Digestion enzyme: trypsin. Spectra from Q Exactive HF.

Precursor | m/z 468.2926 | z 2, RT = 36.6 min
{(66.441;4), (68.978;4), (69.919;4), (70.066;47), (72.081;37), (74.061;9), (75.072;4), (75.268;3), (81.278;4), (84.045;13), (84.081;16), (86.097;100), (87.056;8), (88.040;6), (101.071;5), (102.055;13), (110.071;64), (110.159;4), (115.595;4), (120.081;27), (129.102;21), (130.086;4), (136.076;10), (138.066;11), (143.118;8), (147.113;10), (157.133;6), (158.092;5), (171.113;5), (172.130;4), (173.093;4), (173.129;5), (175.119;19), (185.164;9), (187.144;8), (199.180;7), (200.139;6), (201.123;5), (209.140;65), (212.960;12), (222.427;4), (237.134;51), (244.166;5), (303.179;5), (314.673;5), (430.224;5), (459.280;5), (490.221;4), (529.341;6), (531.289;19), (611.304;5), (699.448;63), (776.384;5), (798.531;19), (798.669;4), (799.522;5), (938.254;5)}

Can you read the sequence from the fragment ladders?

Neutral precursor mass: 934.571 Da, from m/z 468.2926 at charge 2+.

y ladder as read from the C-terminus, with water plus a proton (19.018) as the base:
y1 175.119: +156.101 = R
y2 303.179: +128.060 = Q
y4 529.341: +226.162 = tentatively L/I + L/I
y6 699.448: +170.107 = a gap that could be A + V, or G + L/I
y7 798.531: +99.083 = V
From the end of the y ladder to the whole peptide (MH+): 137.05 = H

Partial sequence: HV[gap 170.107][gap 226.162]QR.

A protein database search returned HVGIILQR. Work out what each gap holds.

GI accounts for the 170.107 gap (calc. 170.106).
IL accounts for the 226.162 gap (calc. 226.168).
The peptide's calculated mass is 934.571 Da.

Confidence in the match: 98%
Explained peaks: 72.08 Imm-V | 84.05 Imm-Q-NH3 | 86.10 Imm-L/I | 101.07 Imm-Q | 110.07 Imm-H | 143.12 GI-CO internal | 158.09 y1-NH3 | 171.11 GI internal | 175.12 y1 | 209.14 a2 | 237.13 b2 | 303.18 y2 | 459.28 precursor-H2O^2+ | 529.34 y4 | 699.45 y6 | 798.53 y7